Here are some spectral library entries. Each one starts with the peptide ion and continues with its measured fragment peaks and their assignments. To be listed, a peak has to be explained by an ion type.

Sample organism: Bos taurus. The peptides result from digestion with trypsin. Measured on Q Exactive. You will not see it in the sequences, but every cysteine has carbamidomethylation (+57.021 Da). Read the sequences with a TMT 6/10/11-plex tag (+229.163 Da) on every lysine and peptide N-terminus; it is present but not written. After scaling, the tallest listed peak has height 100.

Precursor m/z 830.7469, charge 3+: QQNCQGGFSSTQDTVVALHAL
* 101.071[14] [Imm-Q]
* 110.071[62] [Imm-H]
* 120.081[100] [Imm-F]
* 133.043[14] [Imm-C(cam)]
* 230.170[71] [tag ion]
* 322.188[18] [y3-H2O]
* 340.198[39] [y3]
* 358.228[16] [b1]
* 393.224[6] [int(ALHA)]
* 453.284[7] [y4]
* 486.291[18] [b2]
* 524.317[12] [y5]
* 600.331[25] [b3]
* 623.392[9] [y6]
* 732.369[7] [a4]
* 760.358[15] [b4]
* 888.418[20] [b5]
* 938.529[7] [y9]
* 945.438[14] [b6]
* 985.437[7] [b7-NH3]
* 1002.462[35] [b7]
* 1121.536[7] [a8]
* 1149.514[12] [b8]
* 1236.566[7] [b9]
Confidence: near certain